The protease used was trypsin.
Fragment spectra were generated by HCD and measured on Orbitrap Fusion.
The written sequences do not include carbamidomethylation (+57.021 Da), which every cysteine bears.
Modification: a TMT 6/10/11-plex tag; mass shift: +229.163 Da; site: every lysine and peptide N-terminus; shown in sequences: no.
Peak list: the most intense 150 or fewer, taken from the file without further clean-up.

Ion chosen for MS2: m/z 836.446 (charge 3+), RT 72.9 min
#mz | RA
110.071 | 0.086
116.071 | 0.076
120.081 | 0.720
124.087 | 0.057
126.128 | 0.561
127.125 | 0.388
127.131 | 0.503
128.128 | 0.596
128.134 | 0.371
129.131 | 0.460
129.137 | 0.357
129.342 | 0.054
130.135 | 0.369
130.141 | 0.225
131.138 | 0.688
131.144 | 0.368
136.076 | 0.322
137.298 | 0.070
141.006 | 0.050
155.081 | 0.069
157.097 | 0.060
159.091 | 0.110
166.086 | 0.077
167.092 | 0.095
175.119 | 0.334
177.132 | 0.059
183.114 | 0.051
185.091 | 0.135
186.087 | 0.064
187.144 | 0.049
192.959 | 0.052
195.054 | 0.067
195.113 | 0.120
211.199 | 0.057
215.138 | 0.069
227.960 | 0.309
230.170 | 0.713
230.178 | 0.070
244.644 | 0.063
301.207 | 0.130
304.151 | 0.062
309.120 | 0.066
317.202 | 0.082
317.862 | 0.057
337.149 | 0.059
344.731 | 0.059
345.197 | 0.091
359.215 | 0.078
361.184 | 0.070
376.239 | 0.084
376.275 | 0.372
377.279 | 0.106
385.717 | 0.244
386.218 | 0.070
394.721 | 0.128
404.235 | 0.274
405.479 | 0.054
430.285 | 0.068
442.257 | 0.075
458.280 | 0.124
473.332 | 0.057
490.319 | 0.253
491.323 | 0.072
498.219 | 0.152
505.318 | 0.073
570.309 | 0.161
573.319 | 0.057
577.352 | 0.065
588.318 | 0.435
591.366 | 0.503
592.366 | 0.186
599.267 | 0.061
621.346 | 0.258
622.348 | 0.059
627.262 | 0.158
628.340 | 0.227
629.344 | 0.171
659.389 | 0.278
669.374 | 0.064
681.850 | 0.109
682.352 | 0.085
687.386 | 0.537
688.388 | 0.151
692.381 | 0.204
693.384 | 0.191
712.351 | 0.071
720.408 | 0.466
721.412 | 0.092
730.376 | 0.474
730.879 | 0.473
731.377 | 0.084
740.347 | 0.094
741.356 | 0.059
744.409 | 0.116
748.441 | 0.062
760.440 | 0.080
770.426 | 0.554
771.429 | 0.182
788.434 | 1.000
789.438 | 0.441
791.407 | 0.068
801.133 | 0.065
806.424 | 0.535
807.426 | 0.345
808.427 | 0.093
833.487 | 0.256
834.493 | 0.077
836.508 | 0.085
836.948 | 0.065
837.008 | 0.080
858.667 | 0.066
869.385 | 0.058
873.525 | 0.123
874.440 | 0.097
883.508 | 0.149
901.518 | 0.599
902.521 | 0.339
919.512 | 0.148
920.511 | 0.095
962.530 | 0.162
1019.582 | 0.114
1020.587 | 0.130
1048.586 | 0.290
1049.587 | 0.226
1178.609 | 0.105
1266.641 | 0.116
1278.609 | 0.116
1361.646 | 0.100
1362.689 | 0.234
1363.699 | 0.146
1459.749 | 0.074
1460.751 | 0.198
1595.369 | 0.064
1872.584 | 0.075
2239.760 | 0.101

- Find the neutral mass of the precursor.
  It comes to 2506.316 Da, via (m/z − 1.00728) × 3.

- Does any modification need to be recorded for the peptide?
  No, nothing to report.

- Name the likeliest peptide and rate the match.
  SSPSVTLFPPSSEELETNK 0.99

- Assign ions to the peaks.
  120.081 [imm(F)] | 126.128 [tag reporter] | 127.125 [tag reporter] | 127.131 [tag reporter] | 128.128 [tag reporter] | 128.134 [tag reporter] | 129.131 [tag reporter] | 129.137 [tag reporter] | 130.135 [tag reporter] | 130.141 [tag reporter] | 131.138 [tag reporter] | 131.144 [tag reporter] | 157.097 [int(SP-CO)] | 185.091 [int(SP)] | 187.144 [int(TL-CO)] | 195.113 [int(PP)] | 215.138 [int(TL)] | 230.170 [cleaved tag] | 317.202 [b_1] | 376.239 [a_2] | 376.275 [y_1] | 377.279 [y_1 M+1] | 404.235 [b_2] | 490.319 [y_2] | 491.323 [y_2 M+1] | 498.219 [int(PPSSE)] | 570.309 [b_4-H2O] | 588.318 [b_4] | 591.366 [y_3] | 592.366 [y_3 M+1] | 627.262 [int(PPSSEE)] | 659.389 [a_5] | 669.374 [b_5-H2O] | 681.850 [y_10 2+] | 682.352 [y_10 2+ M+1] | 687.386 [b_5] | 688.388 [b_5 M+1] | 720.408 [y_4] | 721.412 [y_4 M+1] | 730.376 [y_11 2+] | 730.879 [y_11 2+ M+1] | 731.377 [y_11 2+ M+2] | 760.440 [a_6] | 770.426 [b_6-H2O] | 771.429 [b_6-H2O M+1] | 788.434 [b_6] | 789.438 [b_6 M+1] | 833.487 [y_5] | 834.493 [y_5 M+1] | 873.525 [a_7] | 883.508 [b_7-H2O] | 901.518 [b_7] | 902.521 [b_7 M+1] | 962.530 [y_6] | 1020.587 [a_8] | 1048.586 [b_8] | 1049.587 [b_8 M+1] | 1178.609 [y_8] | 1362.689 [y_10] | 1363.699 [y_10 M+1] | 1459.749 [y_11]